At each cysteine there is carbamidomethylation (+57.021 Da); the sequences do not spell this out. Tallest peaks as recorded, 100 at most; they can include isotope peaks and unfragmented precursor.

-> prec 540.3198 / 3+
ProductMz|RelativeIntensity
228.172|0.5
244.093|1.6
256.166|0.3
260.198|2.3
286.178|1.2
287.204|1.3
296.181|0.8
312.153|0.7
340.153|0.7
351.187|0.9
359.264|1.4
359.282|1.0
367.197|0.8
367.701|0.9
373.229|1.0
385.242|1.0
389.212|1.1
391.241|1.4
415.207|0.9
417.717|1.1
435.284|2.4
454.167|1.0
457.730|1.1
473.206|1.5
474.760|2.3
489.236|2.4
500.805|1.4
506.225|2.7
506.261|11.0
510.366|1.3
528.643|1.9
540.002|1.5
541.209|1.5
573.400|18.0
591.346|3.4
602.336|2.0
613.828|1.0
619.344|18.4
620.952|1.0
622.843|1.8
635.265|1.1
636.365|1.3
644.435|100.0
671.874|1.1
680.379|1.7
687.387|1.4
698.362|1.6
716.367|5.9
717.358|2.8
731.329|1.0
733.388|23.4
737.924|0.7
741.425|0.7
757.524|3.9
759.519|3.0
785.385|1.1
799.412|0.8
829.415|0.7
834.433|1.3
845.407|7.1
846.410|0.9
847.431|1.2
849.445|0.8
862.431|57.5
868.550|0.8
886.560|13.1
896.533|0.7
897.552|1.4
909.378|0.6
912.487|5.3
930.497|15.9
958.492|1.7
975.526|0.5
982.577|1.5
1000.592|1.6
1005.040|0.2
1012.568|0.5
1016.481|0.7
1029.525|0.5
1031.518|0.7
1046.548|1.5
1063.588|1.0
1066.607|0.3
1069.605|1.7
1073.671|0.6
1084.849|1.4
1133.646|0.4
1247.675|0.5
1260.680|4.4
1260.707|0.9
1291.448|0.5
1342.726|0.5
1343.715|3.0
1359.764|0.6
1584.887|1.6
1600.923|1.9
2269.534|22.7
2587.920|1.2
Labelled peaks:
- y2, 260.198
- y3, 359.264
- y4, 573.400
- y4++, 287.204
- y5, 644.435
- y6, 757.524
- y7, 886.560
- y8, 1000.592
- y8++, 500.805
- b2, 228.172
- b3, 391.241
- b4, 506.261
- b5, 619.344
- b6, 733.388
- b6++, 367.197
- b7, 862.431
- b8, 975.526
- b9, 1046.548
- b10, 1260.680
- b11, 1359.764
- b11++, 680.379
- y7-H2O, 868.550
- y8-H2O, 982.577
- y11-H2O++, 687.387
- b3-H2O, 373.229
- b4-NH3, 489.236
- b6-NH3, 716.367
- b7-NH3, 845.407
- b8-NH3, 958.492
- b9-NH3, 1029.525
- b11-NH3, 1342.726
- b11-NH3++, 671.874
- a5, 591.346
- a7, 834.433
- internal-NE, 244.093
- internal-AK[hydroxyisobutyryl], 286.178
- internal-AK[hydroxyisobutyryl]V, 385.242
- internal-YDLN, 506.225
- b7-NH3 M+1, 846.410
Peptide matches:
* KVYDLNEIAK[hydroxyisobutyryl]VIK, probable
Precursor mass error: +2.1 ppm
Cleavages seen: 10 of 12
Measured neutral mass: 1617.938 Da

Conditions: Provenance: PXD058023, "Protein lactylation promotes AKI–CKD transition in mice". Sample from Mus musculus. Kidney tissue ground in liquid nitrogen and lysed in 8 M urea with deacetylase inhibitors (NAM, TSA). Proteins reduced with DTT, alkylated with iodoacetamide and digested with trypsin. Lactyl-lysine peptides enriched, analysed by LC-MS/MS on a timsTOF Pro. The digest was prepared with trypsin. Instrument = timsTOF Pro. Where isotope peaks gave a fragment's charge, it was converted to its singly charged m/z.